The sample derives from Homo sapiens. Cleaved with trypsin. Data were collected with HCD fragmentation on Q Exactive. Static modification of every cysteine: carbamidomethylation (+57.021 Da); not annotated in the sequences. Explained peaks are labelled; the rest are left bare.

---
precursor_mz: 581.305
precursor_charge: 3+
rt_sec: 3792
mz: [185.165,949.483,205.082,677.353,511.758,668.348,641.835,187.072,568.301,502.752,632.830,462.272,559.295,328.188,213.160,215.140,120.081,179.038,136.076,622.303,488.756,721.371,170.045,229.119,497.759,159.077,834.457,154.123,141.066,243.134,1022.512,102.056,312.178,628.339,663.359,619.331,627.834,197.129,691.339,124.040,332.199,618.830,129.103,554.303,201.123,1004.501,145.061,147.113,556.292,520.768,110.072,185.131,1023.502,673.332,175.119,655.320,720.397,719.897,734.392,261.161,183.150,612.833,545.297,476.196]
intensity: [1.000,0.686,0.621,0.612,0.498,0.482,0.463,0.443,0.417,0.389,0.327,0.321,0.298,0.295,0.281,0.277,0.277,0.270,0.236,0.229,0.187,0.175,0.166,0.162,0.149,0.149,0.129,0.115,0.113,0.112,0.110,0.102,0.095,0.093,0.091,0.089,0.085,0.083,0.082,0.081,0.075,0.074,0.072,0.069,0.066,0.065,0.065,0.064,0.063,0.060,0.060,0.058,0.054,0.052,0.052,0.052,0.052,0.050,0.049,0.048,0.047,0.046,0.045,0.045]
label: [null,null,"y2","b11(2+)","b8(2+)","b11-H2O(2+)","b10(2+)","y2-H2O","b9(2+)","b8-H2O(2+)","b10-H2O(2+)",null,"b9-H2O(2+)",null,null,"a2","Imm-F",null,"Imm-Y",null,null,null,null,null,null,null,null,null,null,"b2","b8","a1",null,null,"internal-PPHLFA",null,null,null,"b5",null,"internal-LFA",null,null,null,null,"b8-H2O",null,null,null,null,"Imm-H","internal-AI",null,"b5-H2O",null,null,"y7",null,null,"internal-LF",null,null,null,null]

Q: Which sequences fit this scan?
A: ELYERPPHLFAIADA
How sure: near certain

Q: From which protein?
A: Unconventional myosin-Id (MYO1D, O94832), residues 70 to 84.

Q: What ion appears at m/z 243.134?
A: The peak at m/z 243.134 is assigned to b2, which represents the first 2 residues (EL), charge 1+.

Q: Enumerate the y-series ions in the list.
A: y2 and y7.

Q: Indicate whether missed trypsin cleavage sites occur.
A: No missed sites.